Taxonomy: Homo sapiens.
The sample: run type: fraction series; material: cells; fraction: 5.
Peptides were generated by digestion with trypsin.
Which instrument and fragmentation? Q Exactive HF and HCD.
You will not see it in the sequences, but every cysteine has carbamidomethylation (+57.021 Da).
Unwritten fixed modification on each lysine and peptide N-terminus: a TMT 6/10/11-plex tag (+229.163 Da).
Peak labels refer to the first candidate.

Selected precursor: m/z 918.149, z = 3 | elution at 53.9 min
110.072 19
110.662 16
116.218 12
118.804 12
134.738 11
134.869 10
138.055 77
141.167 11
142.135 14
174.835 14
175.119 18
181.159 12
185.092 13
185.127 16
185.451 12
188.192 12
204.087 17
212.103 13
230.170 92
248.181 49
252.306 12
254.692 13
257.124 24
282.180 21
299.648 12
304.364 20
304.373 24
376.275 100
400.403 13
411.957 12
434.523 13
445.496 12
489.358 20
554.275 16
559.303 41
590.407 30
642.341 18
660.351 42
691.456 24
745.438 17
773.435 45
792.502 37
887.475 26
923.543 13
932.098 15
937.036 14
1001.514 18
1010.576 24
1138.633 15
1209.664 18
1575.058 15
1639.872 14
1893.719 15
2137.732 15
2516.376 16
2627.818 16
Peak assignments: 376.28 is y1 +K; 489.36 is y2 +I; 590.41 is y3 +T; 691.46 is y4 +T; 792.50 is y5 +T; 923.54 is y6 +M; 1010.58 is y7 +S; 1138.63 is y8 +Q; 1209.66 is y9 +A; 559.30 is b3 +NTN; 660.35 is b4 +T; 773.44 is b5 +I; 887.48 is b6 +N; 1001.51 is b7 +N; 642.34 is b4-H2O; 745.44 is a5; 230.17 is intact tag
Likeliest peptide: NTNTINNGTQQQAQSMTTTIK
Match confidence: high
PTMs: only the fixed ones | Bonds covered: 14 of 20 | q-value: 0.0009 | Source protein: Probable ATP-dependent RNA helicase DDX6 (DDX6, P26196) | Observed mass: 2751.425 Da